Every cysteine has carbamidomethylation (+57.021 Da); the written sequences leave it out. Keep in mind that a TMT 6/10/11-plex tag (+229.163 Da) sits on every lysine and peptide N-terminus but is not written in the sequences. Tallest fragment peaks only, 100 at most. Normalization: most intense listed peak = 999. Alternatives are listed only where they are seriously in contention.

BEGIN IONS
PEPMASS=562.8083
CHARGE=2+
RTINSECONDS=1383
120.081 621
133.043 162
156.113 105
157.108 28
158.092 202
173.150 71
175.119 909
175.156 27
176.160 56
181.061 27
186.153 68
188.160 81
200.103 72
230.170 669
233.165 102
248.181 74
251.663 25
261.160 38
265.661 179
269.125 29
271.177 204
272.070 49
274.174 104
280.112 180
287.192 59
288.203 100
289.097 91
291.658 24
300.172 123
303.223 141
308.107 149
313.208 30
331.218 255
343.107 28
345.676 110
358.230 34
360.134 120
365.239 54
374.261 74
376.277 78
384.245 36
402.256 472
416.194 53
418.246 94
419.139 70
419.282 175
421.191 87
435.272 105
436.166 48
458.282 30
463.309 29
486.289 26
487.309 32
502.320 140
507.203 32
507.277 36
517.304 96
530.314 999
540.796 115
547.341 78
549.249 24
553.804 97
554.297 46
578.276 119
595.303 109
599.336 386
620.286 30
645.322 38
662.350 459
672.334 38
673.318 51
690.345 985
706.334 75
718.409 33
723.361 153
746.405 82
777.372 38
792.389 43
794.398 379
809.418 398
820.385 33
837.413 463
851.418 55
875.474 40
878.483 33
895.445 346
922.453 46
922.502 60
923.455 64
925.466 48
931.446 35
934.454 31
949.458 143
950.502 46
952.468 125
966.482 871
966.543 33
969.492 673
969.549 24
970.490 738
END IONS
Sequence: TAQCFLR, near certain, 99%
Modifications: only the fixed ones
Elemental formula: C46[13C]4H82N13[15N]O13S
Theoretical neutral mass: 1123.6011 Da
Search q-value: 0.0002
Source protein: Pre-mRNA-processing-splicing factor 8 (Prpf8, G3V6H2)
Position in protein: 1225-1231
Organism: Rattus norvegicus
Residues whose order the peaks leave open: none
What each peak is:
- 175.119: y1 +R
- 288.203: y2 +L
- 435.272: y3 +F
- 595.303: y4 +C
- 723.361: y5 +Q
- 794.398: y6 +A
- 331.218: b1 +T
- 402.256: b2 +A
- 530.314: b3 +Q
- 690.345: b4 +C
- 837.413: b5 +F
- 950.502: b6 +L
- 157.108: y1-H2O
- 158.092: y1-NH3
- 271.177: y2-NH3
- 418.246: y3-NH3
- 578.276: y4-NH3
- 706.334: y5-NH3
- 777.372: y6-NH3
- 384.245: b2-H2O
- 672.334: b4-H2O
- 673.318: b4-NH3
- 820.385: b5-NH3
- 303.223: a1
- 374.261: a2
- 502.320: a3
- 662.350: a4
- 809.418: a5
- 922.502: a6
- 553.804: precursor-H2O++
- 554.297: precursor-NH3++
- 200.103: internal AQ
- 233.165: internal FL-CO
- 261.160: internal FL
- 280.112: internal CF-CO
- 289.097: internal QC
- 308.107: internal CF
- 360.134: internal AQC
- 421.191: internal CFL
- 436.166: internal QCF
- 507.203: internal AQCF
- 549.249: internal QCFL
- 120.081: immonium F
- 133.043: immonium C(cam)
- 230.170: cleaved tag

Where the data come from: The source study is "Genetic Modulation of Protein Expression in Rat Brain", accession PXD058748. The sample material stems from Rattus norvegicus. Sample details: material: whole brain. Digested with trypsin. Setup: Orbitrap Fusion, HCD.